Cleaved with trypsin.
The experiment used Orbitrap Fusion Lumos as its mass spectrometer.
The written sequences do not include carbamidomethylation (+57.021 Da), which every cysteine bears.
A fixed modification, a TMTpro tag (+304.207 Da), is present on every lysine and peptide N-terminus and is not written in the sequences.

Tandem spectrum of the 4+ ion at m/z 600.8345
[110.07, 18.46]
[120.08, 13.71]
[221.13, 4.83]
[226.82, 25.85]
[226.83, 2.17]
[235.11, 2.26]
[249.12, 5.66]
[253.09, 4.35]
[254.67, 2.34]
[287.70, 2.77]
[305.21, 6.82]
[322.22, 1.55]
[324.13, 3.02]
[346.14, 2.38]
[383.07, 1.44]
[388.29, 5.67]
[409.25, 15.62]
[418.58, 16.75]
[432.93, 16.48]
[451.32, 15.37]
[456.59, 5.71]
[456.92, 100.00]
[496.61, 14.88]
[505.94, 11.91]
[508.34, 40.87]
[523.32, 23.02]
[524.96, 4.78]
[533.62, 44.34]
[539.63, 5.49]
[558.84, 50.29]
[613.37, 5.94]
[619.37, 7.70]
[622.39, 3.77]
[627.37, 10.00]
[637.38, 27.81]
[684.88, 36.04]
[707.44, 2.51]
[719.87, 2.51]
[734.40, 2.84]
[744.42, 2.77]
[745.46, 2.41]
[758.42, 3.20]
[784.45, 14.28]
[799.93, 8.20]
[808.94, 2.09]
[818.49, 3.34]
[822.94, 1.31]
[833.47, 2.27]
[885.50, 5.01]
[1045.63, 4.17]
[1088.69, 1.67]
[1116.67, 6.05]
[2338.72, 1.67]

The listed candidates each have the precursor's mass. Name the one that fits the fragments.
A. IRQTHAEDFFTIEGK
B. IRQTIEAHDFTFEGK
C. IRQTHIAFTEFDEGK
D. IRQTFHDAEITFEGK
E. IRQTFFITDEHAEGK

Pick B, IRQTIEAHDFTFEGK. Matched b and y ion counts: 5 for A, 19 for B, 5 for C, 11 for D and 5 for E.

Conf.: almost certain
Ion assignments: {"y1": 451.32, "y2": 508.34, "y2(2+)": 254.67, "y3": 637.38, "y4": 784.45, "y5": 885.50, "b2(2+)": 287.70, "b6": 1045.63, "b6(2+)": 523.32, "b7": 1116.67, "b7(2+)": 558.84, "b8(2+)": 627.37, "b8(3+)": 418.58, "b9(2+)": 684.88, "b9(3+)": 456.92, "b10(2+)": 758.42, "b10(3+)": 505.94, "b11(2+)": 808.94, "b11(3+)": 539.63, "y3-H2O": 619.37, "b11-H2O(2+)": 799.93, "FT-CO internal": 221.13, "FT internal": 249.12, "HD internal": 253.09, "AHD internal": 324.13, "Imm-H": 110.07, "Imm-F": 120.08, "intact tag": 305.21}